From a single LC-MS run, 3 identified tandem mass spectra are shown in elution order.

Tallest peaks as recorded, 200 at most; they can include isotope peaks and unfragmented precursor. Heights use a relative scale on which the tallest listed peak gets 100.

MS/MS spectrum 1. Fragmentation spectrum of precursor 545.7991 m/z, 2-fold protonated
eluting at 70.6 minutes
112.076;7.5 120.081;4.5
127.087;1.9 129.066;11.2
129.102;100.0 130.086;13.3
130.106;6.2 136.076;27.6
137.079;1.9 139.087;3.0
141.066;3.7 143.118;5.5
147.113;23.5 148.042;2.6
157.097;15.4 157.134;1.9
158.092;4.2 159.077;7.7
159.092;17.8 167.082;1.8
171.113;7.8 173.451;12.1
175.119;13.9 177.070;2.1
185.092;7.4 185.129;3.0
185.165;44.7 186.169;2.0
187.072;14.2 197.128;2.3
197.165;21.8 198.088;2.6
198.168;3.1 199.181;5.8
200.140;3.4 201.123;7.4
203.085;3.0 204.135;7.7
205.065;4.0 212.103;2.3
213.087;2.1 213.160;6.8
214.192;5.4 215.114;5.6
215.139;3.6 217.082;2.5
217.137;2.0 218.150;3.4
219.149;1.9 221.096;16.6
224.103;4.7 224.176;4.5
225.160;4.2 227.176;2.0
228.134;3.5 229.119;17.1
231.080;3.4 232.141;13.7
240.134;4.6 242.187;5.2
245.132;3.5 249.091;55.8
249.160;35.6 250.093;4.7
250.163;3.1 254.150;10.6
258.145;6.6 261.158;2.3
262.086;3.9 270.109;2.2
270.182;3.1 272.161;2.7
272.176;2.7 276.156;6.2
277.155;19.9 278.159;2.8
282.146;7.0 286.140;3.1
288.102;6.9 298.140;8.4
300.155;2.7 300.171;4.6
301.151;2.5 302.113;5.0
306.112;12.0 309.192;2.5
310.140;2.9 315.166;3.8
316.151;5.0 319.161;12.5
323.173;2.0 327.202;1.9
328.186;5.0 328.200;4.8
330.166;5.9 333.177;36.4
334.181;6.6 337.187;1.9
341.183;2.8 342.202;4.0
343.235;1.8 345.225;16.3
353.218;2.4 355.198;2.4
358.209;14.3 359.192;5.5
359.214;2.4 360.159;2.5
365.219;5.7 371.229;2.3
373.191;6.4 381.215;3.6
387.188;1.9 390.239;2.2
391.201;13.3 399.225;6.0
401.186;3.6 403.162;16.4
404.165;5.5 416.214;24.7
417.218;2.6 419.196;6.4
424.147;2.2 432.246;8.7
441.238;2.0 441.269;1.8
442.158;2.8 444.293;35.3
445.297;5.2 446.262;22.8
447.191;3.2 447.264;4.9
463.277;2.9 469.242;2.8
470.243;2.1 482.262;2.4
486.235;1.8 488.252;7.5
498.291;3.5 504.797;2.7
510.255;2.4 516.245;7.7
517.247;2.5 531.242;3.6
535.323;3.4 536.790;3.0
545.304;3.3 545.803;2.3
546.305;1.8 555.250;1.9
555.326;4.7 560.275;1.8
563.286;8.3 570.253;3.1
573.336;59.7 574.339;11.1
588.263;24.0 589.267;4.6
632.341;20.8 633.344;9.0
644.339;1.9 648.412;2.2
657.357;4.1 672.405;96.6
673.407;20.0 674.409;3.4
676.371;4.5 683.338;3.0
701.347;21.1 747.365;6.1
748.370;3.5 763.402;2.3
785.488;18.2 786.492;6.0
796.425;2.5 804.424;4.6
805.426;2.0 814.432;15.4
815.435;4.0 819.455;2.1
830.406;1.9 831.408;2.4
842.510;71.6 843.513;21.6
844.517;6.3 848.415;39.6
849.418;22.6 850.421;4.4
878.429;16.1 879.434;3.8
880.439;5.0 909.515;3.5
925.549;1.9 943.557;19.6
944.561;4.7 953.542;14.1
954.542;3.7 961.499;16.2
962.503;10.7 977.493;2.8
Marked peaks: 175.119 [y1], 232.141 [y2], 345.225 [y3], 444.293 [y4], 573.336 [y5], 672.405 [y6], 785.488 [y7], 842.510 [y8], 943.557 [y9], 249.091 [b2], 306.112 [b3], 419.196 [b4], 158.092 [y1-NH3], 215.114 [y2-NH3], 328.200 [y3-NH3], 555.326 [y5-H2O], 925.549 [y9-H2O], 463.277 [y9-H2O(2+)], 185.092 [b2-CH4SO], 231.080 [b2-H2O], 288.102 [b3-H2O], 355.198 [b4-CH4SO], 401.186 [b4-H2O], 221.096 [a2], 391.201 [a4], 536.790 [p-H2O(2+)], 545.803 [p(2+)], 254.150 [int TGI-H2O], 270.182 [int GIV], 272.161 [int TGI], 328.186 [int VEV], 342.202 [int IVE], 371.229 [int TGIV], 399.225 [int GIVE], 441.269 [int IVEV], 250.093 [b2+i], 445.297 [y4+i], 546.305 [p(2+)+i], 574.339 [y5+i], 673.407 [y6+i], 674.409 [y6+2i], 786.492 [y7+i], 843.513 [y8+i], 844.517 [y8+2i], 944.561 [y9+i]
Sequence: M(+15.99)TGIVEVIGR
Estimated confidence: very high, 99%
Alternative assignments: n/a
Organism: Fusobacterium nucleatum

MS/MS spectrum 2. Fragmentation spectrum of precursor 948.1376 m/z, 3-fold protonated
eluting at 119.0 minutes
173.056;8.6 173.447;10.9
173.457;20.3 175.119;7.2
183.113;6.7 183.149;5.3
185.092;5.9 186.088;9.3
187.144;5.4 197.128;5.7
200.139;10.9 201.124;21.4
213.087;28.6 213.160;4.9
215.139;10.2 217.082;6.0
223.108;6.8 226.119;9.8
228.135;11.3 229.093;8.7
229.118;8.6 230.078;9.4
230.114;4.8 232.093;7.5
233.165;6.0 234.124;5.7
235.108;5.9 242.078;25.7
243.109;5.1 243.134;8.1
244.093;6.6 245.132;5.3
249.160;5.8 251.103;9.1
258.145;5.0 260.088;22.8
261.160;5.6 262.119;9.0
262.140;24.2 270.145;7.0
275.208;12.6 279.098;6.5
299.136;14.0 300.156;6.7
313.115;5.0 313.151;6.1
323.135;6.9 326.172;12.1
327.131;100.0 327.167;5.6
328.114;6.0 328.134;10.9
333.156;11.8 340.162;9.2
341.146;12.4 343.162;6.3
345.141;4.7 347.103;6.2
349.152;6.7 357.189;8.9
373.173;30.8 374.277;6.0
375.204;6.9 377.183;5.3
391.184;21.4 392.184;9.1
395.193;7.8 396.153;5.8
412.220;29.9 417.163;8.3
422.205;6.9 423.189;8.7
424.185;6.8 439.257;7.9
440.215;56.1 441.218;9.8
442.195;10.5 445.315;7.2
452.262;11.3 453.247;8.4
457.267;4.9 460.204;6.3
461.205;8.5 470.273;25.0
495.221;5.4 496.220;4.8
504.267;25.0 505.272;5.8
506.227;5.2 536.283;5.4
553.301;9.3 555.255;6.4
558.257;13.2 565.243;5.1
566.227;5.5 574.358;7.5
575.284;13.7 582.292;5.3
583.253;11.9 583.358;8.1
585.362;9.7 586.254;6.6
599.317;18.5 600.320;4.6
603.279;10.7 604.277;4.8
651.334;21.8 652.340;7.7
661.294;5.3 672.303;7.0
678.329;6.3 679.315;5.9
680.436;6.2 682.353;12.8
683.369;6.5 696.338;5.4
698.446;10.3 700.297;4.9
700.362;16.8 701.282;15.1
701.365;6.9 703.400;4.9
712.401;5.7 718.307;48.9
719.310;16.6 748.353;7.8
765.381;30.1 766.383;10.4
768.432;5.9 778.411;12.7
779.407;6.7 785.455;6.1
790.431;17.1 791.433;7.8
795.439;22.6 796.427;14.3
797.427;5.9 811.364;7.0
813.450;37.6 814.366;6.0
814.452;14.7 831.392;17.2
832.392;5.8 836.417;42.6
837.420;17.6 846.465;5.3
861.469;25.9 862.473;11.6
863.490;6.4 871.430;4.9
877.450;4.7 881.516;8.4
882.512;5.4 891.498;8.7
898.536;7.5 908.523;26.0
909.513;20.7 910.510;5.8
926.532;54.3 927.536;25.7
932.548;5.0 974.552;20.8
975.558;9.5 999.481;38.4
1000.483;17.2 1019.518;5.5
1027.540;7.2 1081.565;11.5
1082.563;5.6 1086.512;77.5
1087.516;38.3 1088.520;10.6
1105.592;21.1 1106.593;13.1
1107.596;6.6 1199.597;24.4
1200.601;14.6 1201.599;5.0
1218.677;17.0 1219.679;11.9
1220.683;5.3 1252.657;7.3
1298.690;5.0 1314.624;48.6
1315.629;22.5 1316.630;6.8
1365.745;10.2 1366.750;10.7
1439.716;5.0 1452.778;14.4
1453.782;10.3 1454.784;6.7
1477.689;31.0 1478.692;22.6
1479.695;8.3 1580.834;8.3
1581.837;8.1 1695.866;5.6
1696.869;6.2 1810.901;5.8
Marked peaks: 262.140 [y2], 391.184 [y3], 504.267 [y4], 651.334 [y5], 326.172 [y5(2+)], 765.381 [y6], 836.417 [y7], 999.481 [y8], 1086.512 [y9], 1199.597 [y10], 1314.624 [y11], 1477.689 [y12], 229.093 [b2], 357.189 [b3], 470.273 [b4], 599.317 [b5], 700.362 [b6], 813.450 [b7], 926.532 [b8], 1252.657 [b11], 1365.745 [b12], 683.369 [b12(2+)], 373.173 [y3-H2O], 748.353 [y6-NH3], 340.162 [b3-NH3], 452.262 [b4-H2O], 453.247 [b4-NH3], 582.292 [b5-NH3], 682.353 [b6-H2O], 795.439 [b7-H2O], 796.427 [b7-NH3], 908.523 [b8-H2O], 909.513 [b8-NH3], 785.455 [a7], 898.536 [a8], 183.113 [int IS-H2O], 185.092 [int PD-CO], 186.088 [int AN], 187.144 [int TI-CO], 197.128 [int TI-H2O], 200.139 [int NL-CO], 201.124 [int IS], 213.087 [int PD], 215.139 [int TI], 223.108 [int SY-CO], 228.135 [int NL], 229.118 [int DI], 230.078 [int DN], 233.165 [int FI-CO], 234.124 [int NF-CO], 235.108 [int YA], 243.134 [int LE], 251.103 [int SY], 261.160 [int FI], 262.119 [int NF], 279.098 [int YD], 327.131 [int PDN], 333.156 [int ANF], 343.162 [int DNL], 349.152 [int YAN], 375.204 [int NFI], 392.184 [int LYD], 439.257 [int IIPD], 440.215 [int IPDN], 457.267 [int LETI], 496.220 [int YANF], 506.227 [int DNLY], 603.279 [int PDNLY], 718.307 [int PDNLYD], 328.134 [int PDN+i], 441.218 [int IPDN+i], 505.272 [y4+i], 600.320 [b5+i], 604.277 [int PDNLY+i], 652.340 [y5+i], 701.365 [b6+i], 719.310 [int PDNLYD+i], 766.383 [y6+i], 797.427 [b7-NH3+i], 814.452 [b7+i], 837.420 [y7+i], 910.510 [b8-NH3+i], 927.536 [b8+i], 1000.483 [y8+i], 1087.516 [y9+i], 1088.520 [y9+2i], 1200.601 [y10+i], 1201.599 [y10+2i], 1315.629 [y11+i], 1316.630 [y11+2i], 1366.750 [b12+i], 1478.692 [y12+i], 1479.695 [y12+2i]
Sequence: NNKLETIIPDNLYDISYANFIEDK
Estimated confidence: high, 90%
Alternative assignments: n/a
Organism: Fusobacterium nucleatum

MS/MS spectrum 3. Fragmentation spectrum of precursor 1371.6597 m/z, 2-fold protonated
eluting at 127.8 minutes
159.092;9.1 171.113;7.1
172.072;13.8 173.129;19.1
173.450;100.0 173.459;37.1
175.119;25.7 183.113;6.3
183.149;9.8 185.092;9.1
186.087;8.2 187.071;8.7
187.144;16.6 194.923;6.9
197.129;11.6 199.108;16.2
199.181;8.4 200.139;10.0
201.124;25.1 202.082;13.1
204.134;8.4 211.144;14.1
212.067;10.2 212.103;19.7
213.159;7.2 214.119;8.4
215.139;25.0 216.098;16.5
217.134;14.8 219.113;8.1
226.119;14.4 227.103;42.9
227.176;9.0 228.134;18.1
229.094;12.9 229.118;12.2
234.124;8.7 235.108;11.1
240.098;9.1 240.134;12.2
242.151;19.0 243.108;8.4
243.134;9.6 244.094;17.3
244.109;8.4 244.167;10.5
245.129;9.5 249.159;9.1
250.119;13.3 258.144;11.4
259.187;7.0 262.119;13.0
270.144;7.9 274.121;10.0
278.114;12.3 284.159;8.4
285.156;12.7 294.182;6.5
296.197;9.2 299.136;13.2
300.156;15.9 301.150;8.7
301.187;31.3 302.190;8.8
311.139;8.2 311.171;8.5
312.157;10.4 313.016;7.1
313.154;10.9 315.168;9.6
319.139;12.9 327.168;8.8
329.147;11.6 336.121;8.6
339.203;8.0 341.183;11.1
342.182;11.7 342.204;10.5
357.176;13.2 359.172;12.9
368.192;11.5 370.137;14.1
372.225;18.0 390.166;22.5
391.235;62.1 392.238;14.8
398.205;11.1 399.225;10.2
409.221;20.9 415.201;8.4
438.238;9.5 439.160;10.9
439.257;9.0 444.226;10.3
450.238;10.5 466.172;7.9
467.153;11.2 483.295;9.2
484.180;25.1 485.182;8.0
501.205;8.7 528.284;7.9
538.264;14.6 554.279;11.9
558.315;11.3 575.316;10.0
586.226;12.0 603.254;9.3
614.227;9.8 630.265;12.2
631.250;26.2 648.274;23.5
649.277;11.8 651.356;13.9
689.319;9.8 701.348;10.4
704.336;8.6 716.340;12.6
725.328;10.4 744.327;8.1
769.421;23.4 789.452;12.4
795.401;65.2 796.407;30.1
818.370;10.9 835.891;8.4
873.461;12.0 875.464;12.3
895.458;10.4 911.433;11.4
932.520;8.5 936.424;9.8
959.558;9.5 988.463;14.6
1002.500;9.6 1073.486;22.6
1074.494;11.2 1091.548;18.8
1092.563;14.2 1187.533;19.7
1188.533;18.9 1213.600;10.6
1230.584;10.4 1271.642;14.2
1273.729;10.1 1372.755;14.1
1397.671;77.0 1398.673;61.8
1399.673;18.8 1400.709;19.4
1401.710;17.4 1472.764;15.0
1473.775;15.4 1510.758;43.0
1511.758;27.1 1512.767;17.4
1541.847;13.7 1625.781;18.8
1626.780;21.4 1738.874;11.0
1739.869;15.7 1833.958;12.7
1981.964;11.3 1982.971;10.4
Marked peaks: 175.119 [y1], 409.221 [y3], 538.264 [y4], 795.401 [y6], 1073.486 [y8], 1187.533 [y9], 1397.671 [y11], 1510.758 [y12], 1625.781 [y13], 1738.874 [y14], 1981.964 [y16], 216.098 [b3], 501.205 [b6], 648.274 [b7], 818.370 [b9], 370.137 [b5-NH3], 484.180 [b6-NH3], 630.265 [b7-H2O], 631.250 [b7-NH3], 744.327 [b8-NH3], 186.087 [int GAG], 243.108 [int AGN], 342.204 [int LDL], 415.201 [int WLD], 439.257 [int LDLP], 528.284 [int WLDL], 159.092 [imm W], 485.182 [b6-NH3+i], 649.277 [b7+i], 796.407 [y6+i], 1074.494 [y8+i], 1188.533 [y9+i], 1398.673 [y11+i], 1399.673 [y11+2i], 1511.758 [y12+i], 1512.767 [y12+2i], 1626.780 [y13+i], 1739.869 [y14+i], 1982.971 [y16+i]
Sequence: SGAGNNFLGWLDLPINYDKEEFSR
Estimated confidence: very high, 99%
Alternative assignments: n/a
Organism: Fusobacterium nucleatum

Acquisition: The biological source of the sample is Fusobacterium nucleatum subsp. nucleatum ATCC 23726. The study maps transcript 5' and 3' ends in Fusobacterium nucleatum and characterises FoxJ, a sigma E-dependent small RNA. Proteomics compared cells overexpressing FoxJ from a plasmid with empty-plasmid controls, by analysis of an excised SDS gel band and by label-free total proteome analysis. Proteins were digested with trypsin. Data were collected with HCD fragmentation on Orbitrap Fusion.